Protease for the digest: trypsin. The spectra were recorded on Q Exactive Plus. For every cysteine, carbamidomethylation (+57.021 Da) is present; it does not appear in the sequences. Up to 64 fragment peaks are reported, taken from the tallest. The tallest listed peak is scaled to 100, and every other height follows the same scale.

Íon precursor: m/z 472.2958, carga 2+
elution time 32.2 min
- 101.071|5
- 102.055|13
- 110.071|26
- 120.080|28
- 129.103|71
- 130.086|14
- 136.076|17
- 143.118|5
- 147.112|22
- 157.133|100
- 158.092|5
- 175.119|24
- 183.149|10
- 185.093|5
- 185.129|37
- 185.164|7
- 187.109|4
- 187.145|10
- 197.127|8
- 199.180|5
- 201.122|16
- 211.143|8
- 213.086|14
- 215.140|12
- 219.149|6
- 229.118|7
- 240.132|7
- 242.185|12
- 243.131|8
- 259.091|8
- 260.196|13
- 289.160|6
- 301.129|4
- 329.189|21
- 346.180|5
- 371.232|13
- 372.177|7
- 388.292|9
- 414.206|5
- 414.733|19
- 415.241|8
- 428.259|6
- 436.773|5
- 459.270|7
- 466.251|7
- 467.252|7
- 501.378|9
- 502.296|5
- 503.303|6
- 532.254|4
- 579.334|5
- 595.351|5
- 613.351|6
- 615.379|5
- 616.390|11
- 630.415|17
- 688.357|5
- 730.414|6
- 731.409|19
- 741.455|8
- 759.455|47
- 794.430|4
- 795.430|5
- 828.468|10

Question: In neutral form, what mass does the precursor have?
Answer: The value is 942.577 Da, the product of (m/z − 1.00728) and 2.

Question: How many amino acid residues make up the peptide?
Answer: The peptide is 8 residues long.

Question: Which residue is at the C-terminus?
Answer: Lysine, written K.

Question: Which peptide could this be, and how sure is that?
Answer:
* ALEEIKLK	99%

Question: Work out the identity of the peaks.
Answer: {"immonium E": 102.055, "y1-18": 129.103, "y1-17": 130.086, "y1": 147.112, "a2": 157.133, "b2": 185.129, "y2-18": 242.185, "y2": 260.196, "y6-18^2": 371.232, "internal LEE": 372.177, "y3": 388.292, "y7-17^2": 428.259, "y7^2": 436.773, "y4": 501.378, "y5": 630.415, "y6-18": 741.455, "y6": 759.455}